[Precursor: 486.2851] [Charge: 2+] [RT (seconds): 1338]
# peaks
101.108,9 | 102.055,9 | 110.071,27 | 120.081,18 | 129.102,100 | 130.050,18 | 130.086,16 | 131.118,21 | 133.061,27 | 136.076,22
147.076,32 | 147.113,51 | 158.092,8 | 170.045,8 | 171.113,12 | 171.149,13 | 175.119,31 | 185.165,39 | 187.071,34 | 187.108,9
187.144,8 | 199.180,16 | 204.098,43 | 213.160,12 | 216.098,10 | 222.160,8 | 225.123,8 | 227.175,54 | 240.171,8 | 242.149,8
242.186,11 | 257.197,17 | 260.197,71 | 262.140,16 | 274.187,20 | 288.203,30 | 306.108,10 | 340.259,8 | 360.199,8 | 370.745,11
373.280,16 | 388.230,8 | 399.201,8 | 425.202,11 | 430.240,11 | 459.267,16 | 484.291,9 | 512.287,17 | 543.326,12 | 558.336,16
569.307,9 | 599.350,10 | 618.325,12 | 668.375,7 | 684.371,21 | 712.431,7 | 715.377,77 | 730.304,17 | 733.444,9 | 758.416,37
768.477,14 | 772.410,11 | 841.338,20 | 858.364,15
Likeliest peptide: KKPPFGIGQ - 0.98
Elemental formula: C46H74N12O11
Share of listed intensity explained: 25%
Species: Mycobacterium tuberculosis
Precursor neutral mass: 970.556 Da
Specificity: one end was not made by the enzyme
Order not fixed by the main ion series: P4-I7
Assigned peaks:
y1+: 147.076
y2+: 204.098
y6+: 618.325
y7+: 715.377
b2+: 257.197
b7+: 768.477
y1-NH3+: 130.050
y2-NH3+: 187.071
b2-NH3+: 240.171
a1+: 101.108
int. PPFG: 399.201
int. PPFGI: 512.287
int. PPFGIG: 569.307
Imm-F: 120.081

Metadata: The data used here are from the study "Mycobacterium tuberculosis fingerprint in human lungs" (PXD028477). Species listed for the study: Homo sapiens and Mycobacterium tuberculosis H37Rv. Sample conditions: material: exhaled breath condensate; extract: total protein, trypsin digest. Digest: trypsin. The measurements were made on Q Exactive HF-X.